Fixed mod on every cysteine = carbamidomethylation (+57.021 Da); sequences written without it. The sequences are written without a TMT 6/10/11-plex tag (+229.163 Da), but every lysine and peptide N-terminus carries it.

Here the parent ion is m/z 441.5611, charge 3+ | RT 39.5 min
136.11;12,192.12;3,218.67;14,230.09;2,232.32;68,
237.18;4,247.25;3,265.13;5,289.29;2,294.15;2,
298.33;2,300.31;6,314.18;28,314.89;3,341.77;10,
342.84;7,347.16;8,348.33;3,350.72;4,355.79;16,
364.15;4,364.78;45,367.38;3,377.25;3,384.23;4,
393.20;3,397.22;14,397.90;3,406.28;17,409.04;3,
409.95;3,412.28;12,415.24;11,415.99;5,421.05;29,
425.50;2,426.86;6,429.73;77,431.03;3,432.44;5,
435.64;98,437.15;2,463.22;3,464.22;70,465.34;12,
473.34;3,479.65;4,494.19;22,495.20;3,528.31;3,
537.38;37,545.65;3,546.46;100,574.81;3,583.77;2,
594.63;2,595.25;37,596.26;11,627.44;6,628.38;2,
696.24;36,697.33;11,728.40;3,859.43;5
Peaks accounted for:
347.16  y3 +DGR
494.19  y4 +F
595.25  y5 +T
298.33  y5(2+)
696.24  y6 +T
859.43  y7 +Y
464.22  b2 +PH
627.44  b3 +Y
314.18  b3(2+)
728.40  b4 +T
364.78  b4(2+)
415.24  b5(2+) +T
546.46  b7(2+) +FD
574.81  b8(2+) +G
355.79  b4-18(2+)
406.28  b5-18(2+)
537.38  b7-18(2+)
435.64  precursor-18(3+)
136.11  imm Y
465.34  b2+i
495.20  y4+i
596.26  y5+i
628.38  b3+i
697.33  y6+i
Best hit: PHYTTFDGR
Certainty: 0.99
Mods: only the fixed ones; Elemental formula: C57[13C]4H88N15[15N]O17; Theoretical neutral mass: 1321.6618 Da; Mass error: -0.2 ppm; Matched intensity: 64%; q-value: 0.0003

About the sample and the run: The sample under study is from Homo sapiens. Sample details: material: bronchoalveolar lavage fluid supernatant; mixed groups: active TB pretreatment and end of treatment in one TMT set; extract: albumin and IgG depleted, C18 StageTip fractionated peptides; fraction: fraction 3. The peptides come from proteins digested with trypsin. Run on Orbitrap Fusion Lumos, fragmented with CID. Fragment masses are of low resolution, good to about 0.5 m/z.